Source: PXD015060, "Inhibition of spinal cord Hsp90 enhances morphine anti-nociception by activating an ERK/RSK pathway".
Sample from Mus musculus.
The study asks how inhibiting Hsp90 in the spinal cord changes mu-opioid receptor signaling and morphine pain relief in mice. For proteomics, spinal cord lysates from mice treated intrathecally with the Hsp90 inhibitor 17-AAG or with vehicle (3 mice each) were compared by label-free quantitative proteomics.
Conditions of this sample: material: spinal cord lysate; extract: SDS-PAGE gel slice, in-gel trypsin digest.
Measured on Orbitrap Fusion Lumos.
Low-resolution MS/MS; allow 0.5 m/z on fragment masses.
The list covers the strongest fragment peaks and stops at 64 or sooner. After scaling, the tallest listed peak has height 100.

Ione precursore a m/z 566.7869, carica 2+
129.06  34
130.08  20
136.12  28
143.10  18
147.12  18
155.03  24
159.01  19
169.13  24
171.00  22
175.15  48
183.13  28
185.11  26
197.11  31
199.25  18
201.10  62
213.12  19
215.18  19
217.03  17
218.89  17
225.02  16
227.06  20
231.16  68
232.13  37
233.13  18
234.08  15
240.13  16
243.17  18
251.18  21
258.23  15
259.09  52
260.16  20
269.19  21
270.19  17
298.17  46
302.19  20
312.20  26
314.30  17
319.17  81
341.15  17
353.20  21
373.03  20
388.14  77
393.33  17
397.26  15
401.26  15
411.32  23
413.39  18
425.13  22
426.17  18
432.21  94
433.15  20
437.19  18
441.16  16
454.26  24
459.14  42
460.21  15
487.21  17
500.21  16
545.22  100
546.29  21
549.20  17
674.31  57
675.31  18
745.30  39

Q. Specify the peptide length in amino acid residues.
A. It contains 10 residues.

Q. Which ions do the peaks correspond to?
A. 175.15 = y(1) +R | 232.13 = y(2) +G | 319.17 = y(3) +S | 432.21 = y(4) +L | 545.22 = y(5) +L | 674.31 = y(6) +E | 745.30 = y(7) +A | 259.09 = b(2) +[-17.0265]-QF | 388.14 = b(3) +E | 459.14 = b(4) +A | 441.16 = b(4)-H2O | 231.16 = a(2) | 433.15 = y(4) isotope | 460.21 = b(4) isotope | 546.29 = y(5) isotope | 675.31 = y(6) isotope

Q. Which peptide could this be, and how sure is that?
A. [-17.0265]-QFEAELLSGR - secure